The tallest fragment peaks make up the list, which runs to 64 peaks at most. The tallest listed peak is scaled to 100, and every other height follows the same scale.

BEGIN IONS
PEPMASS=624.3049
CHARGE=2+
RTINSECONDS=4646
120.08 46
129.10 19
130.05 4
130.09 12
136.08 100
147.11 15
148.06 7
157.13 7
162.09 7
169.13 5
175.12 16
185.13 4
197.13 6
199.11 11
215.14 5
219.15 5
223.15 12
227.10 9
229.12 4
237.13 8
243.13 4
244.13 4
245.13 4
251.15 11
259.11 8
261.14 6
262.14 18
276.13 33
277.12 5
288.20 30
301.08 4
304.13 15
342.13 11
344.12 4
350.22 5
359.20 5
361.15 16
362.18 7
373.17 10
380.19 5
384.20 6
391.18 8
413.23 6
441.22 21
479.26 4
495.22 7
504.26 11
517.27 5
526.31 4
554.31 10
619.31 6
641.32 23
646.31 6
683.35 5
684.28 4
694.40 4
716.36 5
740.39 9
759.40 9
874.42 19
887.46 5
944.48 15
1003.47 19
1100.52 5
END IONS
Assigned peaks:
y1 +K 147.11
y2 +D 262.14
y3 +E 391.18
y4 +I 504.26
y5 +H 641.32
y6 +V 740.39
y7 +F 887.46
y8 +G 944.48
b2 +[+26.0157]-NY 304.13
b3 +G 361.15
y1-18 129.10
y1-17 130.09
y2-18 244.13
y3-18 373.17
y6-17(2+) 362.18
b3-17 344.12
a2 276.13
internal IE-28 215.14
internal HI-28 223.15
internal VH 237.13
internal IE 243.13
internal HI 251.15
internal VHI 350.22
internal HIE 380.19
internal FVH 384.20
internal GFVH 441.22
internal VHIE 479.26
internal HIED 495.22
immonium F 120.08
immonium Y 136.08
Candidate: [+26.0157]-NYGFVHIEDK
Probability: 0.85
Other contenders: other (0.15)
Modified residues: an acetaldehyde adduct on the N-terminus; Theoretical neutral mass: 1246.5982 Da; Precursor mass error: -2.4 ppm; Explained intensity: 64%

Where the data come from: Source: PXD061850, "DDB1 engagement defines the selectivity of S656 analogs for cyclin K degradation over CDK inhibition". The biological source of the sample is Homo sapiens. Sample details: strain: OCI-AML5; material: cells. Proteins were proteolysed with trypsin. Instrument: Q Exactive HF; fragmentation: HCD.